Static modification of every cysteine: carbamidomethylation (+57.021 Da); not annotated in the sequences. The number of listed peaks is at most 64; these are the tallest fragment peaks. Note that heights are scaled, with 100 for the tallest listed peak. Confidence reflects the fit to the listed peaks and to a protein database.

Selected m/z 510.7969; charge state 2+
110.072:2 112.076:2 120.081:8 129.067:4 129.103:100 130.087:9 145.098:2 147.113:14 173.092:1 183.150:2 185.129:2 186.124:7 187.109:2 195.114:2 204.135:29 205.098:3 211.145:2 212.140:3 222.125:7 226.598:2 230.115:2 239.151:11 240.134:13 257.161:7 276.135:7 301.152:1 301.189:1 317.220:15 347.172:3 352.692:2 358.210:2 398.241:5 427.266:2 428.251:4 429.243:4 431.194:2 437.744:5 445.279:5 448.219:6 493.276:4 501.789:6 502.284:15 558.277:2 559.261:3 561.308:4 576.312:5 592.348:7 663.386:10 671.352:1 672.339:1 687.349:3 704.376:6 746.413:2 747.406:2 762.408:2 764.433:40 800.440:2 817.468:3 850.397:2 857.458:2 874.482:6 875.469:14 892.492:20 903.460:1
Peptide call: KQTAFQLGK
Match confidence: 99%
Monoisotopic mass: 1019.5764 Da
Error: +2.8 ppm
Bonds covered: 8 of 8
Precursor neutral mass: 1019.579 Da
Specificity: one end was not made by the enzyme
Ion assignments: y1 (147.113), y2 (204.135), y3 (317.220), y4 (445.279), y5 (592.348), y6 (663.386), y7 (764.433), y8 (892.492), b2 (257.161), b3 (358.210), b4 (429.243), b5 (576.312), b6 (704.376), b6²⁺ (352.692), b7 (817.468), b8 (874.482), b8²⁺ (437.744), y1-H2O (129.103), y1-NH3 (130.087), y2-H2O (186.124), y2-NH3 (187.109), y4-H2O (427.266), y4-NH3 (428.251), y7-NH3 (747.406), y8-NH3 (875.469), b2-H2O (239.151), b2-NH3 (240.134), b6-NH3 (687.349), b7-NH3 (800.440), b8-NH3 (857.458), parent-H2O²⁺ (501.789), parent-NH3²⁺ (502.284), int(TA-CO) (145.098), int(TA) (173.092), int(QT) (230.115), int(FQ) (276.135), int(QTA) (301.152), int(AFQ) (347.172), int(QTAF) (448.219), imm(F) (120.081)

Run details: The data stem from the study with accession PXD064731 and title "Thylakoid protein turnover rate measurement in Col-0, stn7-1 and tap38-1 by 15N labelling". The sample originates from Arabidopsis thaliana. Sample conditions: strain: Col-0; genotype: wild type; treatment: 15N metabolic labelling. The digestion used trypsin. Spectra from Orbitrap Exploris 240, fragmentation method HCD.